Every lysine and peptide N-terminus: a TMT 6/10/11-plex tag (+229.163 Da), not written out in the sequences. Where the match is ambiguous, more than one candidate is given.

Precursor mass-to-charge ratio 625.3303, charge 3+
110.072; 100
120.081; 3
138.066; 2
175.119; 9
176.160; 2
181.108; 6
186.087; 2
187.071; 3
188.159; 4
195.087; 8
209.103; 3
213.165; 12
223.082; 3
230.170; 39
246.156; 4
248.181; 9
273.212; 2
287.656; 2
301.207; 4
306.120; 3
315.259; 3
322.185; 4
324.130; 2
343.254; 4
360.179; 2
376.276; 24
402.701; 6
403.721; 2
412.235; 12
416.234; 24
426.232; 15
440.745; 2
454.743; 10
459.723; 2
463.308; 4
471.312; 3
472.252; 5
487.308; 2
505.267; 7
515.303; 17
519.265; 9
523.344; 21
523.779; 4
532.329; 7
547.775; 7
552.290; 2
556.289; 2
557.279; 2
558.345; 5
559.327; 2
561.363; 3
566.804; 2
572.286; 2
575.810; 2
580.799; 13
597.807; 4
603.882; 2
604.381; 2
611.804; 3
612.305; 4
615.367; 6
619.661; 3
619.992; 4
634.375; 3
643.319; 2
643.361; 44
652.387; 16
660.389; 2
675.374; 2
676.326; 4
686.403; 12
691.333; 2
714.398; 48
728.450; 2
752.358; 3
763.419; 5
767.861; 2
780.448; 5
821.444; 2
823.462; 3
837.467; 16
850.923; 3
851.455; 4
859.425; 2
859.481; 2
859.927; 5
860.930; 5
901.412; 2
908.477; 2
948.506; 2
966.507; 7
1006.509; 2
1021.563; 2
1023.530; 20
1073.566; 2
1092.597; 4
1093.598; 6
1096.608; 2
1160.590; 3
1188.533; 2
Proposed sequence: ADVQAHGEGQEFK
ID confidence: 0.99
Modified residues: only the fixed ones
Elemental formula: C76[13C]8H130N20[15N]2O26
Theoretical neutral mass: 1872.9736 Da
Precursor mass error: -2.4 ppm
Matched intensity: 73%
Backbone bonds with an ion: 12 of 12
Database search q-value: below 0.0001
Marked peaks:
| m/z | ion |
|---|---|
| 110.072 | Imm-H |
| 120.081 | Imm-F |
| 181.108 | int AH-CO |
| 186.087 | int GQ |
| 187.071 | int GE |
| 195.087 | int HG |
| 209.103 | int AH |
| 230.170 | tag ion |
| 273.212 | a1 |
| 301.207 | b1 |
| 306.120 | int HGE-H2O |
| 324.130 | int HGE |
| 376.276 | y1 |
| 416.234 | b2 |
| 426.232 | b6^2 |
| 454.743 | b7^2 |
| 487.308 | a3 |
| 515.303 | b3 |
| 519.265 | b8^2 |
| 523.344 | y2 |
| 547.775 | b9^2 |
| 572.286 | y8-NH3^2 |
| 580.799 | y8^2 |
| 611.804 | b10^2 |
| 612.305 | b10^2 13C |
| 615.367 | a4 |
| 619.661 | parent-NH3^3 |
| 619.992 | parent-NH3^3 13C |
| 634.375 | y3-H2O |
| 643.361 | b4 |
| 652.387 | y3 |
| 676.326 | b11^2 |
| 686.403 | a5 |
| 714.398 | b5 |
| 763.419 | y4-NH3 |
| 780.448 | y4 |
| 823.462 | a6 |
| 837.467 | y5 |
| 851.455 | b6 |
| 908.477 | b7 |
| 948.506 | y6-H2O |
| 966.507 | y6 |
| 1006.509 | y7-NH3 |
| 1023.530 | y7 |
| 1160.590 | y8 |

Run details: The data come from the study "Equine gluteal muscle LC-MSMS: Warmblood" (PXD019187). Organism(s): Equus caballus. Enzyme used for proteolysis: trypsin. Acquired on Q Exactive HF.